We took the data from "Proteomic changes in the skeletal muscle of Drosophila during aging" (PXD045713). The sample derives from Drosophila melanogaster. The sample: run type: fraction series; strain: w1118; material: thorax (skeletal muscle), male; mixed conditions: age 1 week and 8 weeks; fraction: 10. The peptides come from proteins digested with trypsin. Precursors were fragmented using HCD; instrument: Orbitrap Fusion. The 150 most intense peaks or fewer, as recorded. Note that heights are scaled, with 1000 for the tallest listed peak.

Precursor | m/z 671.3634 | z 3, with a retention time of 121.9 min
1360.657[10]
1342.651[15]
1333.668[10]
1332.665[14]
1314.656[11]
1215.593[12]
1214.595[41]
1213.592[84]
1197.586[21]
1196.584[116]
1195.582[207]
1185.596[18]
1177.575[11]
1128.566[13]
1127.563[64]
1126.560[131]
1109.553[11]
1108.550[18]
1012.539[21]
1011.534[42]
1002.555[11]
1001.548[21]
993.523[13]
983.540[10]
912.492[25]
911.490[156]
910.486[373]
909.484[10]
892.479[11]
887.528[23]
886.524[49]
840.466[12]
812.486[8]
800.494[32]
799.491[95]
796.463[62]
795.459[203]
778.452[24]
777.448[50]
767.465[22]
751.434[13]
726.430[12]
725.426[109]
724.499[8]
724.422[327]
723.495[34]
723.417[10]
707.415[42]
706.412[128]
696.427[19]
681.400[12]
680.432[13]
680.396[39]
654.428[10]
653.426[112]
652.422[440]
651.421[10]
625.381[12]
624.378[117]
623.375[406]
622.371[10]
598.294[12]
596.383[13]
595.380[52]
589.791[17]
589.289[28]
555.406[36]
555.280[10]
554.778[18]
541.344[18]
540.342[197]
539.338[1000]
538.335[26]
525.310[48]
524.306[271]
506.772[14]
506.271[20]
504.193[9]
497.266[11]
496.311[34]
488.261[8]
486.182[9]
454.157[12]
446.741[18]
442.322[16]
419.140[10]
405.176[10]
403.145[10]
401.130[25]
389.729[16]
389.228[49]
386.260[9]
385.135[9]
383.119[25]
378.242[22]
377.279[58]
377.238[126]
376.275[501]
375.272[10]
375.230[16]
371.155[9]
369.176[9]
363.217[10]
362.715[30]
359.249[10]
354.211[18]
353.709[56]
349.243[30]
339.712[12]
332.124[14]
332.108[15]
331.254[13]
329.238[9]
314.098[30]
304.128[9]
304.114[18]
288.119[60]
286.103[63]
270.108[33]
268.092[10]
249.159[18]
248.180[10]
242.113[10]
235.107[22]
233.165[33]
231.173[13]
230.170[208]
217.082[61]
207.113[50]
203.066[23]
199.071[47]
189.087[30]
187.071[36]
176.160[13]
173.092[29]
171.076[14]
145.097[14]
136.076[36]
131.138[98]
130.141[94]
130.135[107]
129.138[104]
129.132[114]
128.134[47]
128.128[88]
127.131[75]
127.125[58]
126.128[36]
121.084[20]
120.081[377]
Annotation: 376.28 (y1 +K[TMT6plex]), 539.34 (y2 +Y), 652.42 (y3 +L), 799.49 (y4 +F), 886.52 (y5 +S), 1001.55 (y6 +D), 377.24 (b1 +[TMT6plex]-F), 524.31 (b2 +F), 623.38 (b3 +V), 724.42 (b4 +T), 795.46 (b5 +A), 910.49 (b6 +D), 1011.53 (b7 +T), 1126.56 (b8 +D), 1213.59 (b9 +S), 1360.66 (b10 +F), 359.25 (y1-NH3), 983.54 (y6-H2O), 706.41 (b4-H2O), 777.45 (b5-H2O), 892.48 (b6-H2O), 993.52 (b7-H2O), 1108.55 (b8-H2O), 1195.58 (b9-H2O), 1342.65 (b10-H2O), 349.24 (a1), 496.31 (a2), 595.38 (a3), 696.43 (a4), 767.47 (a5), 1185.60 (a9), 1332.67 (a10), 145.10 (int. TA-CO), 173.09 (int. TA), 187.07 (int. AD), 189.09 (int. DT-CO), 199.07 (int. DT-H2O), 203.07 (int. DS), 207.11 (int. SF-CO), 217.08 (int. DT), 235.11 (int. SF), 270.11 (int. TAD-H2O), 286.10 (int. TDS-H2O), 288.12 (int. TAD), 304.11 (int. TDS), 314.10 (int. DTD-H2O), 332.11 (int. DTD), 403.15 (int. ADTD), 419.14 (int. DTDS), 120.08 (Imm-F), 136.08 (Imm-Y), 230.17 (tag ion), 126.13 (reporter ion), 127.13 (reporter ion), 127.13 (reporter ion), 128.13 (reporter ion), 128.13 (reporter ion), 129.13 (reporter ion), 129.14 (reporter ion), 130.14 (reporter ion), 130.14 (reporter ion), 131.14 (reporter ion), 121.08 (Imm-F+i), 231.17 (tag ion+i), 377.28 (y1+i), 378.24 (b1+i), 525.31 (b2+i), 540.34 (y2+i), 541.34 (y2+2i), 596.38 (a3+i), 624.38 (b3+i), 625.38 (b3+2i), 653.43 (y3+i), 654.43 (y3+2i), 707.42 (b4-H2O+i), 725.43 (b4+i), 726.43 (b4+2i), 778.45 (b5-H2O+i), 796.46 (b5+i), 800.49 (y4+i), 887.53 (y5+i), 911.49 (b6+i), 912.49 (b6+2i), 1002.56 (y6+i), 1012.54 (b7+i), 1109.55 (b8-H2O+i), 1127.56 (b8+i), 1128.57 (b8+2i), 1196.58 (b9-H2O+i), 1197.59 (b9-H2O+2i), 1214.60 (b9+i), 1215.59 (b9+2i), 1333.67 (a10+i)
Interpretation: [TMT6plex]-FFVTADTDSFLYK[TMT6plex]
Confidence: firm
Chemical formula: C91[13C]8H144N16[15N]2O26; Precursor error: -1.2 ppm; Matched intensity: 90%; Bond coverage: 12 of 12; Precursor neutral mass: 2011.068 Da